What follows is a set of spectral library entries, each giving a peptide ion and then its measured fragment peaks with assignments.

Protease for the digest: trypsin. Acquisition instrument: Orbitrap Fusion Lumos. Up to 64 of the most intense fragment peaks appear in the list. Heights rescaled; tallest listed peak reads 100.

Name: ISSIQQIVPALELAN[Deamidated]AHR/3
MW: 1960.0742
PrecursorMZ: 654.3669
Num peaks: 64
157.097 5
169.097 13 int. PA
169.134 5 int. VP-28
173.129 19 a2
175.119 13 y1
183.112 6 b2-18
185.092 8
185.165 4
197.128 6 int. VP
199.181 6
201.123 15 b2
211.144 6
214.155 8 int. IQ-28
215.140 5 int. LE-28
227.176 6
233.165 5
240.099 6
242.151 12 int. IQ
242.186 5
243.133 5 int. LE
252.135 7
257.126 9 int. QQ
261.159 6
270.145 25 b3-18
282.182 7 int. PAL
288.158 5 b3
298.176 7
325.189 7
353.183 12
355.236 5
370.210 8 int. IQQ
383.218 23 y3
411.224 10 int. PALE
416.214 5 int. SSIQ
457.243 5 int. SIQQ
498.243 16 y4
529.301 5 b5
546.796 28 y10^2
569.281 22 y5
570.301 4
581.790 9
596.329 7 y11^2
597.797 7
639.350 7 b6-18
657.360 13 b6
682.366 25 y6
707.901 4 y13-18^2
770.442 7 b7
772.430 5
790.386 5
811.411 26 y7
869.519 5 b8
919.443 9
924.492 20 y8
995.530 11 y9
1010.528 5
1065.527 5
1066.507 32
1074.573 5 y10-18
1092.584 100 y10
1162.577 20
1191.652 15 y11
1304.732 8 y12
1305.754 7
Confidence: 0.99